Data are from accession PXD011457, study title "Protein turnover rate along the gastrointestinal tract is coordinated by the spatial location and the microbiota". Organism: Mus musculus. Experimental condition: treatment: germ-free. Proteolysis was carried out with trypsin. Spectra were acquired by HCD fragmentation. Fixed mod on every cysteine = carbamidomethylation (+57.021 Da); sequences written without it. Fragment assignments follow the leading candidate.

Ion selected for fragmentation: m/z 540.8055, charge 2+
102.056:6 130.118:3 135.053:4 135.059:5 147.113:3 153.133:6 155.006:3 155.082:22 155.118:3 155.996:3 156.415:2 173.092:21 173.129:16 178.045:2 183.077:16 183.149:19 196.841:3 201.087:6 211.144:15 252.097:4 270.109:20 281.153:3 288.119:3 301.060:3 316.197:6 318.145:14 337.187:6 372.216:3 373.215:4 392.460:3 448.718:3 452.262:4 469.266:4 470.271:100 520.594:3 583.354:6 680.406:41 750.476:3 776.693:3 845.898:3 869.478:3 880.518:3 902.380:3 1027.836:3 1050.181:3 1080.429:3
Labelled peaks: 153.13: y1 +K[Label:13C(6)], 316.20: y2 +Y, 373.22: y3 +G, 470.27: y4 +P, 583.35: y5 +L, 680.41: y6 +P, 880.52: y8 +SL, 201.09: b2 +EA, 288.12: b3 +S, 452.26: y4-H2O, 183.08: b2-H2O, 270.11: b3-H2O, 102.06: a1, 173.09: a2, 155.08: int. PG, 183.15: int. LP-CO, 211.14: int. LP, 318.15: int. PGY
Match: EASLPLPGYK[Label:13C(6)]
Reliability: 99%
Modifications: a heavy SILAC label on K10 | Chemical formula: C44[13C]6H79N11O15 | Monoisotopic mass: 1079.5958 Da | Error: +0.6 ppm | Explained intensity: 75% | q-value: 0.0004 | Measured neutral mass: 1079.596 Da